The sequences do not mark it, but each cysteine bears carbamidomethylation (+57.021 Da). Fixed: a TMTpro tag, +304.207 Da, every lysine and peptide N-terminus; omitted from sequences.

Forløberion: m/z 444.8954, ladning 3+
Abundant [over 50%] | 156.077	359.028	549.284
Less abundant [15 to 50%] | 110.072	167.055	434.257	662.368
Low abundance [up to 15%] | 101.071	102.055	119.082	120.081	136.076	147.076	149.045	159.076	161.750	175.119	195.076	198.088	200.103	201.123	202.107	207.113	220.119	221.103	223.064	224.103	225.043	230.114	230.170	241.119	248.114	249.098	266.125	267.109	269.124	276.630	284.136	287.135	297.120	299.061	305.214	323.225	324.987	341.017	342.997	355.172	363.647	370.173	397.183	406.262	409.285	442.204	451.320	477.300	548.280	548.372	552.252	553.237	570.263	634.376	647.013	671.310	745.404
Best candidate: EDITQSAQH
Est. probability: 99%
PTMs: only the fixed ones; Elemental formula: C49[13C]7H90N14[15N]2O21; Calculated monoisotopic mass: 1331.6642 Da; Bonds covered: 8 of 8; Protein: Interleukin enhancer-binding factor 3 (ILF3, Q12906); Species: Homo sapiens; Neutral mass: 1331.664 Da; Specificity: one end was not made by the enzyme
Fragment annotation:
156.077: y1
284.136: y2
355.172: y3
442.204: y4
570.263: y5
671.310: y6
434.257: b1
549.284: b2
662.368: b3
266.125: y2-H2O
267.109: y2-NH3
552.252: y5-H2O
553.237: y5-NH3
276.630: y5-H2O(2+)
745.404: b4-H2O
406.262: a1
634.376: a3
159.076: internal-SA
200.103: internal-AQ
230.114: internal-TQ
269.124: internal-QSA-H2O
287.135: internal-QSA
101.071: imm. Q
102.055: imm. E
110.072: imm. H
305.214: intact tag

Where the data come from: Species: Homo sapiens. Protein digestion was performed with trypsin. Acquisition details: instrument Q Exactive, fragmentation HCD.